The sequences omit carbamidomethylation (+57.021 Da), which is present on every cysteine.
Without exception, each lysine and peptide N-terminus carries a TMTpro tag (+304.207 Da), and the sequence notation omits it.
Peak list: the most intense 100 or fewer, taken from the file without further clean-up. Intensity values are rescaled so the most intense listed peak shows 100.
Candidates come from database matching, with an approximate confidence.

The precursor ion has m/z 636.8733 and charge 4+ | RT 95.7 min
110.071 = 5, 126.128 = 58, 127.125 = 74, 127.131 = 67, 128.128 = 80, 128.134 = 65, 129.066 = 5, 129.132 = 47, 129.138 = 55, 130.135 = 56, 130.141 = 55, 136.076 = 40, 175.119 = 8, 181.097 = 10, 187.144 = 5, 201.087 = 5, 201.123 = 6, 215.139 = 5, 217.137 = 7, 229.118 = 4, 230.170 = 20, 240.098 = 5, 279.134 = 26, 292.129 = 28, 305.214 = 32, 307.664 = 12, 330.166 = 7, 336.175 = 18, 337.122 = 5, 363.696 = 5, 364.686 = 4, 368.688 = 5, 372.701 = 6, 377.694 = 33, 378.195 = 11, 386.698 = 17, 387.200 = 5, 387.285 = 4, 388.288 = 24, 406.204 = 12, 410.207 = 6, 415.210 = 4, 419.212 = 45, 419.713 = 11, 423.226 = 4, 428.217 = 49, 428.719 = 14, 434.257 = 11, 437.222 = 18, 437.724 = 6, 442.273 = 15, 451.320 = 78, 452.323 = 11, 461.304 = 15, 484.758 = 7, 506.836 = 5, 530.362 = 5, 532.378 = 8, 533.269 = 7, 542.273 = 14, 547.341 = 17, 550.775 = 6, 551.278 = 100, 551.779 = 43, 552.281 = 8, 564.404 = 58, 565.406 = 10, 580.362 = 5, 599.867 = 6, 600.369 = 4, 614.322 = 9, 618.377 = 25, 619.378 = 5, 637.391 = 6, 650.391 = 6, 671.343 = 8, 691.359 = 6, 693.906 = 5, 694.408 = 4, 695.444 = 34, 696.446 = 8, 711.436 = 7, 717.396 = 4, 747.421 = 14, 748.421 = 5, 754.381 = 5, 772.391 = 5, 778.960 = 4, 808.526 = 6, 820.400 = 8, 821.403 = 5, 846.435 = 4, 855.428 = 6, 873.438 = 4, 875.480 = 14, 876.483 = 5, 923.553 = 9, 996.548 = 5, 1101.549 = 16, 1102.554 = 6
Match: ELAEQLGLSTGEKEK
Confidence: secure
Other candidates: none found
Mods: only the fixed ones
Monoisotopic mass: 2543.4628 Da
Error: +0.5 ppm
Intensity explained: 46%
Backbone bonds with an ion: 12 of 14
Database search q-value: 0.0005
Protein: Eukaryotic translation initiation factor 3 subunit G (EIF3G, O75821)
Position in protein: 181-195
Species: Homo sapiens
Measured neutral mass: 2543.464 Da
Order not fixed by the main ion series: G7-L8, G11-E12
Fragment ions: 126.128 = tag reporter | 127.125 = tag reporter | 127.131 = tag reporter | 128.128 = tag reporter | 128.134 = tag reporter | 129.132 = tag reporter | 129.138 = tag reporter | 130.135 = tag reporter | 130.141 = tag reporter | 305.214 = cleaved tag | 434.257 = b1+ | 451.320 = y1+ | 452.323 = y1+ isotope | 506.836 = y3++ | 547.341 = b2+ | 580.362 = y2+ | 599.867 = y5++ | 600.369 = y5++ isotope | 618.377 = b3+ | 619.378 = b3+ isotope | 650.391 = y6++ | 693.906 = y7++ | 694.408 = y7++ isotope | 747.421 = b4+ | 748.421 = b4+ isotope | 778.960 = y9++ | 875.480 = b5+ | 876.483 = b5+ isotope

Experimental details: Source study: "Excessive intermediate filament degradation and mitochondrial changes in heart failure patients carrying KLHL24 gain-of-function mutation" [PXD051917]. Derived from Homo sapiens. Protease: trypsin. Spectra from Orbitrap Exploris 480, fragmentation method HCD.